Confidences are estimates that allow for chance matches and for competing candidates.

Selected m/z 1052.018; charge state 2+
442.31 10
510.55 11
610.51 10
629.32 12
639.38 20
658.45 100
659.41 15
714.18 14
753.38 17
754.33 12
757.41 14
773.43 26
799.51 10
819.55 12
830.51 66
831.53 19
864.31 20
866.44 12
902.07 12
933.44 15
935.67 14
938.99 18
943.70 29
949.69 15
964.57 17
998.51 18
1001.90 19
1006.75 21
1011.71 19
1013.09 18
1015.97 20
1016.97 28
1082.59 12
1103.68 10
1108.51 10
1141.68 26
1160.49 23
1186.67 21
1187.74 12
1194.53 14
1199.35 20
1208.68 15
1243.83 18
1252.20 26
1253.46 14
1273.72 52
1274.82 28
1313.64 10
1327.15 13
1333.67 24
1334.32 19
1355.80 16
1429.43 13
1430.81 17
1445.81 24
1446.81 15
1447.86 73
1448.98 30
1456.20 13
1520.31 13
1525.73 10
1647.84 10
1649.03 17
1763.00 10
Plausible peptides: {"VQLDSIC[Propionamide]SNELGDPDVISK": "35%", "VQLDSLC[Propionamide]SNELGDPDVISK": "35%", "something unlisted": "30%"}
These differ only by I and L, which have the same mass.
Precursor neutral mass: 2102.021 Da
Fragment matches under the best match: 658.45 (y6); 1447.86 (y13); 830.51 (y8 or b7); 1273.72 (y12); 1448.98 (y13 13C); 943.70 (y9); 1274.82 (y12 13C); 773.43 (y7); 1445.81 (b13); 1160.49 (b10); 1186.67 (y11); 639.38 (b6-NH3); 1446.81 (b13 13C); 659.41 (y6 13C); 1187.74 (y11 13C); 1647.84 (y15); 1525.73 (b14-NH3); 1313.64 (b12-NH3); 1763.00 (y16)

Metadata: Sample: Populus tremula x Populus alba. Conditions of this sample: strain: INRA 717-1B4; material: leaf; extract: chitin bead affinity pull-down, SDS-PAGE gel slice in-gel tryptic digest. Enzyme used for proteolysis: trypsin. Data were collected on LTQ Orbitrap Velos. Low-resolution MS/MS; allow 0.5 m/z on fragment masses.